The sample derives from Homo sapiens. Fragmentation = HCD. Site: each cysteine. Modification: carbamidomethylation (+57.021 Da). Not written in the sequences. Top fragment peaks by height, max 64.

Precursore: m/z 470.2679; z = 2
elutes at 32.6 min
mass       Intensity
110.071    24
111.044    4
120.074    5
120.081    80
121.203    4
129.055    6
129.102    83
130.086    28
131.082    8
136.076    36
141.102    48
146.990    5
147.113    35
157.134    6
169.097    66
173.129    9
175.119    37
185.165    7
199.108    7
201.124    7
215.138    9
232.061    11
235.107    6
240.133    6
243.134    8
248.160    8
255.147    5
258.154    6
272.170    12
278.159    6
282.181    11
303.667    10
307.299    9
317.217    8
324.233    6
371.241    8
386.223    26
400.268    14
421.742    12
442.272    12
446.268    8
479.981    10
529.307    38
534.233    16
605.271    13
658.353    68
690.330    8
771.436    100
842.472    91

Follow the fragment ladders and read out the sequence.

The neutral mass of the precursor (m/z 470.2679, 2+) is 938.521 Da.

y series, C-terminal end first, starting from the mass of water plus a proton (19.018):
y1 175.119: +156.101 = R
y2 272.170: +97.051 = P
y3 400.268: +128.098 = K
y4 529.307: +129.039 = E
y5 658.353: +129.046 = E
y6 771.436: +113.083 = L/I
y7 842.472: +71.036 = A
Whole peptide (MH+) minus the last y ion: 97.06 = P

The b series is read from the N-terminus and starts from a proton (1.007):
b2 169.097: +168.090 = a gap consistent with A + P
b3 282.181: +113.084 = L/I

Sequence matched: PALEEKPR (theoretical mass 938.519 Da). Telling L from I takes more than these masses.

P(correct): 99%
Ion assignments: a2+ at 141.102, b2+ at 169.097, y1+ at 175.119, LE-CO internal at 215.138, LE internal at 243.134, y2-NH3+ at 255.147, y2+ at 272.170, b3+ at 282.181, y6++ at 386.223, y3+ at 400.268, y7++ at 421.742, y4+ at 529.307, y5+ at 658.353, y6+ at 771.436, y7+ at 842.472